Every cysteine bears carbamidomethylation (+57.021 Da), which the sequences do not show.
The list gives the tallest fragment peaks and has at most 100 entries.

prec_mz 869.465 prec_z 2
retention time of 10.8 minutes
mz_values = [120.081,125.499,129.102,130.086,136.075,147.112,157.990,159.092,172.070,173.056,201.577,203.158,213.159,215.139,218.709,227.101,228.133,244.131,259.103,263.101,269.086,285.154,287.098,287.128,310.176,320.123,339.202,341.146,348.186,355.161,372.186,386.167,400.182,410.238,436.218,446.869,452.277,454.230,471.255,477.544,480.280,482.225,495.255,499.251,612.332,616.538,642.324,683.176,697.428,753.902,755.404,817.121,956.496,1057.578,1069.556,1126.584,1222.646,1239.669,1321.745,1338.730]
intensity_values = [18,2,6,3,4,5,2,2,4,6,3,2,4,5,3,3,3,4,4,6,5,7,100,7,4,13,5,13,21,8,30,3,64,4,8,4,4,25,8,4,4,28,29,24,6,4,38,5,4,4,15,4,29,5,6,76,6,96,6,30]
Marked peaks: 147.11 [y(1) +K], 348.19 [y(3) +SN], 495.26 [y(4) +F], 642.32 [y(5) +F], 755.40 [y(6) +I], 956.50 [y(8) +SN], 1069.56 [y(9) +L], 1126.58 [y(10) +G], 1239.67 [y(11) +I], 1338.73 [y(12) +V], 173.06 [b(2) +DG], 287.10 [b(3) +N], 400.18 [b(4) +L], 499.25 [b(5) +V], 612.33 [b(6) +I], 129.10 [y(1)-H2O], 130.09 [y(1)-NH3], 244.13 [y(2)-NH3], 1222.65 [y(11)-NH3], 269.09 [b(3)-H2O], 482.23 [b(5)-NH3], 259.10 [a(3)], 372.19 [a(4)], 471.26 [a(5)], 172.07 [int GN], 213.16 [int LV], 228.13 [int NL], 285.15 [int GNL], 120.08 [immonium F]
Peptide candidates:
1. DGNLVIGLSNIFFSNK (0.99)
Matched intensity: 80% | Cleavages seen: 12 of 15 | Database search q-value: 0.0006 | Neutral mass: 1736.915 Da

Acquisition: Recorded for this sample: organism: Helicobacter pylori. Enzyme: trypsin.